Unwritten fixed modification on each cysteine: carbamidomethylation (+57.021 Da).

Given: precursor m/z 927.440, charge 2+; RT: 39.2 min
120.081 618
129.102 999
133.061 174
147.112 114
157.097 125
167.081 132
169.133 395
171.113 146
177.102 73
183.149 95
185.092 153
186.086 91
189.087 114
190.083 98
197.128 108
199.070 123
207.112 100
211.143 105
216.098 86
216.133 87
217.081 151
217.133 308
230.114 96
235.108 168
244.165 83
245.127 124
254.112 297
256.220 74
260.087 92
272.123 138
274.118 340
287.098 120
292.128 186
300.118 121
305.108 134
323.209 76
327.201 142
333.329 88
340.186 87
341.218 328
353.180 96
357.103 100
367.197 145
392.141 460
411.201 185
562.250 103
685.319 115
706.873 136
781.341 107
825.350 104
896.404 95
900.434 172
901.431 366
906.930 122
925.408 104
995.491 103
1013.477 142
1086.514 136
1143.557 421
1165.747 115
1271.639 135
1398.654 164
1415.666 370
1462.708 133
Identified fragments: 120.081 imm F, 133.061 y1, 186.086 int(GAG), 190.083 y2, 207.112 a2, 216.098 int(SGA), 235.108 b2, 260.087 int(SN[Deamidated]G), 274.118 b3-H2O, 287.098 y3-H2O, 292.128 b3, 305.108 y3, 340.186 int(PLE), 392.141 y4, 562.250 y6, 825.350 b10, 901.431 y9, 1143.557 y12, 1271.639 y14, 1398.654 y16-NH3, 1415.666 y16, 1462.708 b16
Putative peptide: FSGFGSGAGGKPLEGLSN[Deamidated]GN (0.99)
Mods: deamidation on N18
Calculated mass: 1852.8592 Da
Intensity explained: 41%
Bond coverage: 12 of 19
From protein: Nuclear pore complex protein Nup50 (NUP50, Q9UKX7)
Organism: Homo sapiens

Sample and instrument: Sample: Homo sapiens. The fragmentation method was HCD.